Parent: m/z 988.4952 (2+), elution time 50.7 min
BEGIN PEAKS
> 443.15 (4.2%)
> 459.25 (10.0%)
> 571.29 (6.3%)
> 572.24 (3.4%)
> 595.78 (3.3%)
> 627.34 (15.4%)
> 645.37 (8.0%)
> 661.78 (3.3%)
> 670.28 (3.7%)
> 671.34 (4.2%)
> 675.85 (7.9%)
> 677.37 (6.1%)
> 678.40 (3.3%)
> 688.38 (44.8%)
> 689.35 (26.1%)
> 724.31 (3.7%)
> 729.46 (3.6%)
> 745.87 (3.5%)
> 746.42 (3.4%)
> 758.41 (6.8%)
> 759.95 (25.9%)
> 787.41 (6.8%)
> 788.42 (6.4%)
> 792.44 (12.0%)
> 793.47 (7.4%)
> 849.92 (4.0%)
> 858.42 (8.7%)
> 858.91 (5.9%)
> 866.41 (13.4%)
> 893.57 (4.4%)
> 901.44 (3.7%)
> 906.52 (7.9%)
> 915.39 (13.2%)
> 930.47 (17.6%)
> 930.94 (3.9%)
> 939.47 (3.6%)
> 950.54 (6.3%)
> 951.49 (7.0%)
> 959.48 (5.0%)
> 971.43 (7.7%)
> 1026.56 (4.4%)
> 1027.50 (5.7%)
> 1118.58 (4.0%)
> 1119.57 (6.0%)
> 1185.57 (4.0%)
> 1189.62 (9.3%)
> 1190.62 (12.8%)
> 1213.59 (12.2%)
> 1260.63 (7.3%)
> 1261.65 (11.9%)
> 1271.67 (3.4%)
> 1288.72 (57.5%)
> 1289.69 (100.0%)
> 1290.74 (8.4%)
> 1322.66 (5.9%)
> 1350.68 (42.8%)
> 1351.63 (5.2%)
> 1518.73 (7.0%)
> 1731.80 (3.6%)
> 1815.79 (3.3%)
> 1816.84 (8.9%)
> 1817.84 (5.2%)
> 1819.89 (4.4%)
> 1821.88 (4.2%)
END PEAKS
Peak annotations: {"y(6)": 688.38, "y(7)": 787.41, "y(8)": 858.42, "y(10)": 1026.56, "b(3)": 677.37, "b(4)": 792.44, "b(6)": 950.54, "b(8)": 1118.58, "b(9)": 1189.62, "b(10)": 1288.72, "b(14)²⁺": 866.41, "y(6)-H2O": 670.28, "y(6)-NH3": 671.34, "b(10)-NH3": 1271.67, "b(3)+i": 678.40, "y(6)+i": 689.35, "b(4)+i": 793.47}
ID: [TMTpro]-RTDDASPAAVPESEQV, fairly confident, 90%
Formula: C76[13C]7H135N21[15N]2O32 | Backbone bonds with an ion: 7 of 15 | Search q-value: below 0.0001 | Organism: Streptomyces formicae

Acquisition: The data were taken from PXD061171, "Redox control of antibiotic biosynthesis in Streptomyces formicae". The sample is from Streptomyces formicae. The sample: material: whole-cell biomass; medium: SFM agar; time: 5 days growth. Digestion protease: trypsin. Note that the data were acquired on Orbitrap Eclipse with CID fragmentation. Fragment masses are of low resolution, good to about 0.5 m/z.